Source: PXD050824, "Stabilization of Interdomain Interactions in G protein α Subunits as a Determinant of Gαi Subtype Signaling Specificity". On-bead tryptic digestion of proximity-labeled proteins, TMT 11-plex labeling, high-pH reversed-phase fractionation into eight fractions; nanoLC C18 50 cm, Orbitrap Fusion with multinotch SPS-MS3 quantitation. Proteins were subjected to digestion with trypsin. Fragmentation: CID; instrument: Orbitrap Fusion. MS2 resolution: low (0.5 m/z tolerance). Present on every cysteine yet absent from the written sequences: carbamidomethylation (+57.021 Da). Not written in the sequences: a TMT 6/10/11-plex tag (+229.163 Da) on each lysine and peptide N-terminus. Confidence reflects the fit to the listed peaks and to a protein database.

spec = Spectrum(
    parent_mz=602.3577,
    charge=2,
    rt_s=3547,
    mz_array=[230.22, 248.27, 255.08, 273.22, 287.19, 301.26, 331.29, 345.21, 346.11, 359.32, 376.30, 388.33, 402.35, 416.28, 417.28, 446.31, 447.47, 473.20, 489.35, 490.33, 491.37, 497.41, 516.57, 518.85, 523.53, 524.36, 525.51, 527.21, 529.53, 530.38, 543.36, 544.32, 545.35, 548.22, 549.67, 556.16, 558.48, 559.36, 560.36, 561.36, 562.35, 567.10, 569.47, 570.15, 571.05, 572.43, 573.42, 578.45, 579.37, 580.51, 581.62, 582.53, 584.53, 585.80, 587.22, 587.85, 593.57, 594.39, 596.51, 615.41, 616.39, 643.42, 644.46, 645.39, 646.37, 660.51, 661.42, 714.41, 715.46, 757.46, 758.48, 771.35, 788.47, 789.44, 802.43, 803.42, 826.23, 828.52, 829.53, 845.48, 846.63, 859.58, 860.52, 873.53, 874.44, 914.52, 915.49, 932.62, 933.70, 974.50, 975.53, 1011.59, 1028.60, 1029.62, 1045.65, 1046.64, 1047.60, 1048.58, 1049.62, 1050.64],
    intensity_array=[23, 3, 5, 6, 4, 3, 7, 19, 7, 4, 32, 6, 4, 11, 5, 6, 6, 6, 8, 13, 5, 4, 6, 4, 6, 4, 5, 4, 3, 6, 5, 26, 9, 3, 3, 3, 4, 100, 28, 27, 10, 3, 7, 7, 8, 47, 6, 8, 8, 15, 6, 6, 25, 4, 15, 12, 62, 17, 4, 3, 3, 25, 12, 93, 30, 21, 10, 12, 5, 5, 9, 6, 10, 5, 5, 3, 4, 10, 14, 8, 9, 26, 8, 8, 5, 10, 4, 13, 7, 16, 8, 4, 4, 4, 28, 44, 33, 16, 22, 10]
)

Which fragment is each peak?
376.30 y1; 490.33 y2; 561.36 y3; 660.51 y4; 788.47 y5; 859.58 y6; 345.21 b1; 416.28 b2; 544.32 b3; 643.42 b4; 714.41 b5; 828.52 b6; 543.36 y3-H2O; 527.21 b3-NH3; 388.33 a2; 615.41 a4; 593.57 prec-H2O²⁺; 491.37 y2 isotope; 545.35 b3 isotope; 562.35 y3 isotope; 644.46 b4 isotope; 661.42 y4 isotope; 715.46 b5 isotope; 789.44 y5 isotope; 860.52 y6 isotope

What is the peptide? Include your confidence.
DAQVANK
Certainty: 99%
Close rivals: none close

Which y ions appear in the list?
y1, y2, y3, y4, y5 and y6.